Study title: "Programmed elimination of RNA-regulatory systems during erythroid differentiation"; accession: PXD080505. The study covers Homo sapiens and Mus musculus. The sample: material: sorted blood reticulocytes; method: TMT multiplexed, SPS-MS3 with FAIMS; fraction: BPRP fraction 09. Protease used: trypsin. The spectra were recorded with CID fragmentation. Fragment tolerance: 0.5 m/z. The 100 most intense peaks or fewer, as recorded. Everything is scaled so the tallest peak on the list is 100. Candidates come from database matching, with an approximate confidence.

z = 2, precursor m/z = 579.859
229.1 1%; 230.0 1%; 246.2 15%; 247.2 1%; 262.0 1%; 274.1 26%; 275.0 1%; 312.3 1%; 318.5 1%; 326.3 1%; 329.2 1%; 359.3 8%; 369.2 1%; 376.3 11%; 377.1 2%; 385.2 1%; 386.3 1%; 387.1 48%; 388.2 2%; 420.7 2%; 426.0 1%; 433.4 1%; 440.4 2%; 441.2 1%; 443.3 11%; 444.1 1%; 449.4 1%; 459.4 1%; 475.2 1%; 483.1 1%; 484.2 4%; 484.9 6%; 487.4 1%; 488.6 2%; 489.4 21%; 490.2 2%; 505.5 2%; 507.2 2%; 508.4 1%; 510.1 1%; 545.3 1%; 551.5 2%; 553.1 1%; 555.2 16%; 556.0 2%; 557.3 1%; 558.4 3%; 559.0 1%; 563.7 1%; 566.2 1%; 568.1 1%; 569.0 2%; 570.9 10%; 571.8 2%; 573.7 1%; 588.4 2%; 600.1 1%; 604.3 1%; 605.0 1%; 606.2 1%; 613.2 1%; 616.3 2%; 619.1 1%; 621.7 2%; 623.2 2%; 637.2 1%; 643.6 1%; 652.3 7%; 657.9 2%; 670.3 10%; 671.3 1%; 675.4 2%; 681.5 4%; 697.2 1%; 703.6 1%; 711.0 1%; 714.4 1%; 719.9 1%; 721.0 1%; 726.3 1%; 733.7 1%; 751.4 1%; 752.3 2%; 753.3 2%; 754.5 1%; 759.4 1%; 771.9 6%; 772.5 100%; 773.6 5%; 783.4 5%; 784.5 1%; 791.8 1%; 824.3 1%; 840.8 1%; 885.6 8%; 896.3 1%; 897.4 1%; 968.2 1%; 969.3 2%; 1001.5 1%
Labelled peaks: 376.3 [y1 +K[TMT6plex]] | 489.4 [y2 +I] | 772.5 [y5 +PSV] | 885.6 [y6 +I] | 443.3 [y6 2+] | 274.1 [b2 +C[Carbamidomethyl]I] | 484.2 [b4 +IP] | 670.3 [b6 +SV] | 783.4 [b7 +I] | 652.3 [b6-H2O] | 246.2 [a2] | 387.1 [b3 or y5 2+] | 570.9 [p-H2O 2+] | 377.1 [y1 iso1] | 490.2 [y2 iso1] | 671.3 [b6 iso1] | 773.6 [y5 iso1] | 784.5 [b7 iso1]
Likeliest peptide: C[Carbamidomethyl]IIPSVIK[TMT6plex] (prob. 0.99)
Backbone bonds with an ion: 5 of 7 | Residues the ladder does not order: C1-I2, S5-V6